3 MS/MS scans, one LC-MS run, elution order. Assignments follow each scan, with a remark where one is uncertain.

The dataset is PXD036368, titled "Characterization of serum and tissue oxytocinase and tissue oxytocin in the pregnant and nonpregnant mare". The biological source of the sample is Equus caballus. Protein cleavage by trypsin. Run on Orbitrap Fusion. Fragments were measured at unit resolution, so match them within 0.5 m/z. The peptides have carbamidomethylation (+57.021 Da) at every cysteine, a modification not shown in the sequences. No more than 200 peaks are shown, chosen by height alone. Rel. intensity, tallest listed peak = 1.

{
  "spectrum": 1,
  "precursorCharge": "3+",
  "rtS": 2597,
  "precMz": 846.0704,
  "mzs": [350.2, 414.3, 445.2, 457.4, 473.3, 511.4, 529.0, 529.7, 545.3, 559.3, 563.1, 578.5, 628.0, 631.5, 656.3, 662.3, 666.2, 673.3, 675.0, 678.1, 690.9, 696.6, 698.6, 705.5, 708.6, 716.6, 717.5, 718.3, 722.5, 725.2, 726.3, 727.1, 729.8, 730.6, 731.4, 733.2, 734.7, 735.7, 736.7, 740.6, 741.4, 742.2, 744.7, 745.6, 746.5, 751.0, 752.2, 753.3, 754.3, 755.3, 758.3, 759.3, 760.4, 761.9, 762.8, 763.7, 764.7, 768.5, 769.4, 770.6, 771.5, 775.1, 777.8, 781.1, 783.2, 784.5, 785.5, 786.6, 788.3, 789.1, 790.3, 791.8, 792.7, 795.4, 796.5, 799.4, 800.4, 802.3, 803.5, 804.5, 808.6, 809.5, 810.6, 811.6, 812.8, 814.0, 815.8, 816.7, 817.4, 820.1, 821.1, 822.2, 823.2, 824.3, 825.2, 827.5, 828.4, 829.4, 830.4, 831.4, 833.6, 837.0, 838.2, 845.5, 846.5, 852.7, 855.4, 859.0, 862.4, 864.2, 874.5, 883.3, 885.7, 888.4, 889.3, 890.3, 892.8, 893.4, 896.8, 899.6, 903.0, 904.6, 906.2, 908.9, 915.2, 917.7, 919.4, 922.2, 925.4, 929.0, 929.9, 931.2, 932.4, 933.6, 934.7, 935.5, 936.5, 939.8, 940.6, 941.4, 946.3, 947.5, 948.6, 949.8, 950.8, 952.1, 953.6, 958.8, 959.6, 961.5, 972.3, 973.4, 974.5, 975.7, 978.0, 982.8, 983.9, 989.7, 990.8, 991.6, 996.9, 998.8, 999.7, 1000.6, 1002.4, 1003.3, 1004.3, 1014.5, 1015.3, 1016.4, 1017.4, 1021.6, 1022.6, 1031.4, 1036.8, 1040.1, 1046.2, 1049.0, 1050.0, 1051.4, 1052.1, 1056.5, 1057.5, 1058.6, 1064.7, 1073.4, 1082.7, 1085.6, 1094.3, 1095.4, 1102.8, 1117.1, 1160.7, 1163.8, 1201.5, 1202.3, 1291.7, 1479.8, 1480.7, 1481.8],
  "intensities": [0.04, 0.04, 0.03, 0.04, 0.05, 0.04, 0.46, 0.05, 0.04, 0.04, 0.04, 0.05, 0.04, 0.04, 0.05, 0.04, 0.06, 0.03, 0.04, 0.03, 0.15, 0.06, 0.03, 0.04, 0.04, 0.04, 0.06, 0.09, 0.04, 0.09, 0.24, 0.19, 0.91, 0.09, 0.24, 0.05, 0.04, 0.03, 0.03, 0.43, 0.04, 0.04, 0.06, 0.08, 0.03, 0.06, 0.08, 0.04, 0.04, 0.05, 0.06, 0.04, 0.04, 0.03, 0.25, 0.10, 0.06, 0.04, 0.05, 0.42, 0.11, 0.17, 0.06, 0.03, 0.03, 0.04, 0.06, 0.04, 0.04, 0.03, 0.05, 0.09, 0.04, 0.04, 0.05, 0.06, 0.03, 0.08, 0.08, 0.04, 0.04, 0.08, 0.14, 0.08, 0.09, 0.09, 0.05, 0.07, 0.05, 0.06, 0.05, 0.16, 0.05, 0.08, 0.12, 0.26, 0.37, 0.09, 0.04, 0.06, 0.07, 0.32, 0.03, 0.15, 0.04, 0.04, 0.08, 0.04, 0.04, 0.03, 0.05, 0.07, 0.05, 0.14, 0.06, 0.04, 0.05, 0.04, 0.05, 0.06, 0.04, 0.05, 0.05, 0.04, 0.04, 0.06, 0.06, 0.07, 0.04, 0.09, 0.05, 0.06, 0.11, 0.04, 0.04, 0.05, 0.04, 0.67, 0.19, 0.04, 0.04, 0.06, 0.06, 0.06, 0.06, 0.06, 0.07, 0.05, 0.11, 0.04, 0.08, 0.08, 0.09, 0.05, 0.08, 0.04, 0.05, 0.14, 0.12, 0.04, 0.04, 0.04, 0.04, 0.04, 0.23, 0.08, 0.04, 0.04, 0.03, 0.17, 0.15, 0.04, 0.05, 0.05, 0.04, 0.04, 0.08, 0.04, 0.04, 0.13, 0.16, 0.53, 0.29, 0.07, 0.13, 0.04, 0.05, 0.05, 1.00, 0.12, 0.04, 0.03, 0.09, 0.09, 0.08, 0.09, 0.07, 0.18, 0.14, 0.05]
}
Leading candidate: SEDLLDYGPFKDVPAYSQDTFK selected as M+1
ID confidence: confident
Interpreted peaks:
y6	725.2
y7	888.4
y8	959.6
y9	1056.5
y9++	529.0
y14++	822.2
y16++	932.4
y17++	989.7
y18++	1046.2
b4	445.2
b6	673.3
b8	893.4
b13	1479.8
b13++	740.6
b13-H2O++	731.4
b12++ or y12-H2O++	690.9
y7 isotope	889.3
y9 isotope	1057.5
b13 isotope	1480.7

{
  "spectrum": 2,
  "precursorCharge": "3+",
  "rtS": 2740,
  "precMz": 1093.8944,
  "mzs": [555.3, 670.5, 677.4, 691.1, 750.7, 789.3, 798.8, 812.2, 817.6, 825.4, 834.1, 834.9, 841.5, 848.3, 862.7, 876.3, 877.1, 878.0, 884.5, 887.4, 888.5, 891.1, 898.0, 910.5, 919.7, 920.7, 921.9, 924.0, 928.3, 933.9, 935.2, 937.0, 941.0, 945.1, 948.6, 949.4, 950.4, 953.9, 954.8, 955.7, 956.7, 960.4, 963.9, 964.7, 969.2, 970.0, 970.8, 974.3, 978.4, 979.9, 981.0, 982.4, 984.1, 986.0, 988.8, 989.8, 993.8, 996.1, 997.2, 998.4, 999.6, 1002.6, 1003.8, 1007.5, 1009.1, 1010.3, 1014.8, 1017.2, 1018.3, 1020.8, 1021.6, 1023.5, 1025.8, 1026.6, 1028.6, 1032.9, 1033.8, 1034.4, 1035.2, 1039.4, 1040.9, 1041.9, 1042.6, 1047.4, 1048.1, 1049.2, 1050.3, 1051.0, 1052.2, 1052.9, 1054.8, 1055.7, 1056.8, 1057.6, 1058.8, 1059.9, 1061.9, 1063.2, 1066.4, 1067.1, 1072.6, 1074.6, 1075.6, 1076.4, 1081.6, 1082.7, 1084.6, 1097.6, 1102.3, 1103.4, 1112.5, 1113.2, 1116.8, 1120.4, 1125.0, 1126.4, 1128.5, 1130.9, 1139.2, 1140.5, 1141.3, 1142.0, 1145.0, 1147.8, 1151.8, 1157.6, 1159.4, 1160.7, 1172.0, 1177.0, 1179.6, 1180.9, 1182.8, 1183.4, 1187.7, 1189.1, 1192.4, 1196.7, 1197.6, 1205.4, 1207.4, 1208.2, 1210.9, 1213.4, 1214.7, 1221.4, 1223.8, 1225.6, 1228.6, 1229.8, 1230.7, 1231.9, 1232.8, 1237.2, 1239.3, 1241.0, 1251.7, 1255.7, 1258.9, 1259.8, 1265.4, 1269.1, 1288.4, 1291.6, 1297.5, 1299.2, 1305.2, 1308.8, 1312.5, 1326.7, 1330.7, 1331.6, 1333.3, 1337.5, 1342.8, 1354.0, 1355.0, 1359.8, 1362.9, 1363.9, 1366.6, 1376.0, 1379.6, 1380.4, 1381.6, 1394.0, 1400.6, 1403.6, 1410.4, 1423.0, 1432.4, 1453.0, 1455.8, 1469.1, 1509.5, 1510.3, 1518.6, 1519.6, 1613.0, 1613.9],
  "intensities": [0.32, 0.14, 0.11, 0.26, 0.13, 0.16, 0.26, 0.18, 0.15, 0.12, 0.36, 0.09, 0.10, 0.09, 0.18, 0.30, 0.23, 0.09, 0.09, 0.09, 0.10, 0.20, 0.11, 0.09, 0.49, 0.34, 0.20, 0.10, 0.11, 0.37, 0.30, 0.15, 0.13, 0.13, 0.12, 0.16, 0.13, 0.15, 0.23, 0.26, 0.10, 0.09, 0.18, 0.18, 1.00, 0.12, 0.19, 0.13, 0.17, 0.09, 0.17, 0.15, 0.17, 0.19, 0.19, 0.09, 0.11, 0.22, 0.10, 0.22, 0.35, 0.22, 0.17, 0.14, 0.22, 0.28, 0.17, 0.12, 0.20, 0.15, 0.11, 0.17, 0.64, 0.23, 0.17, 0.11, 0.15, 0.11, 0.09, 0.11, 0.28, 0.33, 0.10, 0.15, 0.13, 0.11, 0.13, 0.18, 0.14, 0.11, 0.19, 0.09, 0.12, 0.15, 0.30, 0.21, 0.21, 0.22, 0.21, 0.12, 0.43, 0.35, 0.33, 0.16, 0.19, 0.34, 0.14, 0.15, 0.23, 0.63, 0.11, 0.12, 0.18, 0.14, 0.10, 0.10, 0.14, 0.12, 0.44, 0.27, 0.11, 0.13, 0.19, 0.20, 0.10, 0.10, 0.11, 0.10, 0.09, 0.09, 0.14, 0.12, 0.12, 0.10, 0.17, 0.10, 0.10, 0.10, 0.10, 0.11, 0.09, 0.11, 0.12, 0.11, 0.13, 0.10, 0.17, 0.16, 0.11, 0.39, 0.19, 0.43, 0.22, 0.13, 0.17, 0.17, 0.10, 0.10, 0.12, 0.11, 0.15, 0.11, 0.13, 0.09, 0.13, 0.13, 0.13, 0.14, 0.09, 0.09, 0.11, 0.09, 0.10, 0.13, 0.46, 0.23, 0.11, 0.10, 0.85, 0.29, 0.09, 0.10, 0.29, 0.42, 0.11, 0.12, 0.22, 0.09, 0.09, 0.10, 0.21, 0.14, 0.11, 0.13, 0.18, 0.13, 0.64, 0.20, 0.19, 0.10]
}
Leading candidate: QAPHLMGPHLGLESQAGGGVINLNAFDPTLPK
ID confidence: fairly confident
Interpreted peaks:
y5	555.3
y6	670.5
y8	888.5
y9	1002.6
y11	1229.8
y12	1342.8
y16	1613.0
y20++	1014.8
b10	1082.7
b30++	1518.6
y11 isotope	1230.7
y16 isotope	1613.9

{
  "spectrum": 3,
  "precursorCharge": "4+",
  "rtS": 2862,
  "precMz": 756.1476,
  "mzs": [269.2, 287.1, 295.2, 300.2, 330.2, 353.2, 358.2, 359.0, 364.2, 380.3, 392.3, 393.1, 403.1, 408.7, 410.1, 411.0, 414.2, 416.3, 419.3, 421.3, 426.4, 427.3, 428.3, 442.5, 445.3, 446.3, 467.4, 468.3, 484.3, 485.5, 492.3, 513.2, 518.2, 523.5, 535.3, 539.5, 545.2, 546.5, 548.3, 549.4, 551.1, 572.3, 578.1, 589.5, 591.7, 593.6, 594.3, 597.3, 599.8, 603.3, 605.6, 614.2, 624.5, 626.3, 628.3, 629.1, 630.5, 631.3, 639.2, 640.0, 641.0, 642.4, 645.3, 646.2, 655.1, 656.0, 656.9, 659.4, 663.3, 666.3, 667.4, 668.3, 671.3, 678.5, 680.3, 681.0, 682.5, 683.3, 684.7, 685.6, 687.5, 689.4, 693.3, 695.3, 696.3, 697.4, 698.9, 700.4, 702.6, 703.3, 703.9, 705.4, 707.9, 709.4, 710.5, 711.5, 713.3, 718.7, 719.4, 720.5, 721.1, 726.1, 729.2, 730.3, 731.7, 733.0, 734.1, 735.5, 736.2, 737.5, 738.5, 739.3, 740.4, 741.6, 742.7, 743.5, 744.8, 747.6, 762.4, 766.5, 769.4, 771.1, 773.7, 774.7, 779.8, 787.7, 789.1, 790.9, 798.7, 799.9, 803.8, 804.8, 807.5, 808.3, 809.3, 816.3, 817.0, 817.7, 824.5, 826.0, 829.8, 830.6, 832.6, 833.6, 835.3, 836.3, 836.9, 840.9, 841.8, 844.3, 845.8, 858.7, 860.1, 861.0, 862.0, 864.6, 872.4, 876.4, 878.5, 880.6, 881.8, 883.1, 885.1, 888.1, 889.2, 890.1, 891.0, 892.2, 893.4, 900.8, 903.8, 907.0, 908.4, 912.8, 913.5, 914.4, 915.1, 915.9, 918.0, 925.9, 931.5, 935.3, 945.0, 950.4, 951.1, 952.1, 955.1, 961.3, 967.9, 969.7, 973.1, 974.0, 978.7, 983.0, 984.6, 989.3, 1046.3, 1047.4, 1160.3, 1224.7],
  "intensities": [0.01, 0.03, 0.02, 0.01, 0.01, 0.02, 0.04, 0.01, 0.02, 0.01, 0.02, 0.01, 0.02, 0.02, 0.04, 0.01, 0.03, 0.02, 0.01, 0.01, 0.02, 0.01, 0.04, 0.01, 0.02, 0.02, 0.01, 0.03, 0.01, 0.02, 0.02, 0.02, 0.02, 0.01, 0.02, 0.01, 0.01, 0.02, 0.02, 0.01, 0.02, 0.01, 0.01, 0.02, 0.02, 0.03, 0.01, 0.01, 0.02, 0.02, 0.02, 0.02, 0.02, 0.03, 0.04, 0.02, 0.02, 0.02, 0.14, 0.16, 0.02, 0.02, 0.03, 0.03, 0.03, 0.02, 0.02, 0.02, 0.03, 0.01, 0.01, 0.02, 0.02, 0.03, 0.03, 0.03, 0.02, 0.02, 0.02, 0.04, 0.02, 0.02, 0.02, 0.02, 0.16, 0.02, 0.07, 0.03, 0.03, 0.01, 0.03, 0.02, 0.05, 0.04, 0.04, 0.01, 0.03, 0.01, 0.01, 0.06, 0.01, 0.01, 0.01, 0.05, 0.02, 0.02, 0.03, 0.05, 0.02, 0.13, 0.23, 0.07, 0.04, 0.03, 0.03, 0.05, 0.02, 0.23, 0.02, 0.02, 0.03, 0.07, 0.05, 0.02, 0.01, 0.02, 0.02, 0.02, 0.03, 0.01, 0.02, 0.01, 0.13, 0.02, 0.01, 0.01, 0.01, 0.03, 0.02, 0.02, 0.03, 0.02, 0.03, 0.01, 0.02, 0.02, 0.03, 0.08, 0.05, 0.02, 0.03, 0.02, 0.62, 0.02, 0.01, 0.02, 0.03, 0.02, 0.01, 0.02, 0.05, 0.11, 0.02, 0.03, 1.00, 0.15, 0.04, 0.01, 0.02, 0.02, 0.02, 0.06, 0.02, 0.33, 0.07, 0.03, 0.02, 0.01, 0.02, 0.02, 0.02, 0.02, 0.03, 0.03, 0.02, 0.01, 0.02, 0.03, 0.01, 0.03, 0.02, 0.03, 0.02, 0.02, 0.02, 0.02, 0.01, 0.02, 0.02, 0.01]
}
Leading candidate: no peptide assigned